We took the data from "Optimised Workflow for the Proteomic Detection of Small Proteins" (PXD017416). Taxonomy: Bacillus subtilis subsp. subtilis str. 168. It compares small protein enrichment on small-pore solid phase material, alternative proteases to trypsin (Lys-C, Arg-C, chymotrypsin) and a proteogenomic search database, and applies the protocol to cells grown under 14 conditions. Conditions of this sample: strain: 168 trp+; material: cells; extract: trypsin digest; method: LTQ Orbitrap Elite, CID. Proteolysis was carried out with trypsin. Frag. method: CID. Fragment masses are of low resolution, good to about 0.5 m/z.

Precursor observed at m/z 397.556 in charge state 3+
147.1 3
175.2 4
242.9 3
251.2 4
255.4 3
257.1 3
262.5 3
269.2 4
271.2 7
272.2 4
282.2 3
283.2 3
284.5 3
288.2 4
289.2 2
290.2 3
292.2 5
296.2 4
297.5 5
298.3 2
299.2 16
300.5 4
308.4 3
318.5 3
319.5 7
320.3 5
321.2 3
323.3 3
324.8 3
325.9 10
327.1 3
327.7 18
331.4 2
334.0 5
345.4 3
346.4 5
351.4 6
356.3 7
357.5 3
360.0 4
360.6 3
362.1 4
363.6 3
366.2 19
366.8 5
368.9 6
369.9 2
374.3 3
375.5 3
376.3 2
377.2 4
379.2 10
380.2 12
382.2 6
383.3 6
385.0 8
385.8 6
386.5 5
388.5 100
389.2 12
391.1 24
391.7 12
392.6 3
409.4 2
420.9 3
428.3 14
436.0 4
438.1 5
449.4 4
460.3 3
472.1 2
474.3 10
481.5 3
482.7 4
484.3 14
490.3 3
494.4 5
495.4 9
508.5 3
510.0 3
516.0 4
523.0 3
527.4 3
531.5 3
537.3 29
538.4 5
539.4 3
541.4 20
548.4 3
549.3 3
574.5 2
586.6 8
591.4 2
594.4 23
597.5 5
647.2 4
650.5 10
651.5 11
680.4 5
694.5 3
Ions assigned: none made
Potential peptides: unknown
Precursor neutral mass: 1189.646 Da